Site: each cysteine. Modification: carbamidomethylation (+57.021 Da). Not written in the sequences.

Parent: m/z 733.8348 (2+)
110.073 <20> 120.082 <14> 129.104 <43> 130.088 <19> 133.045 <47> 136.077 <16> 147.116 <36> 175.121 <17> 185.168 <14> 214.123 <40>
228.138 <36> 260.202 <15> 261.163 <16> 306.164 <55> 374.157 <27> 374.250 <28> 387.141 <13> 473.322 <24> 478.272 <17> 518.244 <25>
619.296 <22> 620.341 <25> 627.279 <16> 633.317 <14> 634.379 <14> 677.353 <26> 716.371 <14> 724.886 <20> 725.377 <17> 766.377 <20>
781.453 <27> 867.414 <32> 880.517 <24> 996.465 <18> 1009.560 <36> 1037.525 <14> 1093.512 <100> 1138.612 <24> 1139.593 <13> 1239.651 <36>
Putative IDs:
1. VNCPETFTPDMR, 99%
PTMs: only the fixed ones; Elemental formula: C61H95N17O21S2; Theoretical neutral mass: 1465.6330 Da; Error: +15.0 ppm; Backbone bonds with an ion: 9 of 11; Species: Homo sapiens; Observed mass: 1465.655 Da; Specificity: one end was not made by the enzyme; Residues whose order the peaks leave open: V1-N2, P9-D10
Explained peaks: 1093.512: y9, 306.164: y2, 133.045: C(cam) immonium, 214.123: b2, 867.414: y7, 374.157: b3, 518.244: y4, 619.296: y5, 766.377: y6, 996.465: y8, 175.121: y1, 627.279: y10^2, 120.082: F immonium, 387.141: int CPE

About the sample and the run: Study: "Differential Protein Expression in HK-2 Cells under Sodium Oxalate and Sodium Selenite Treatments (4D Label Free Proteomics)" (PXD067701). The sample was prepared from Homo sapiens. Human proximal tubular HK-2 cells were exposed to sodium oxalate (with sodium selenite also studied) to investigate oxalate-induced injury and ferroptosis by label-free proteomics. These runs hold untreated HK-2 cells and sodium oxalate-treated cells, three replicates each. Conditions of this sample: strain: HK-2; material: cells; treatment: sodium oxalate. Digestion enzyme: trypsin. Spectra from Q Exactive, fragmentation method HCD.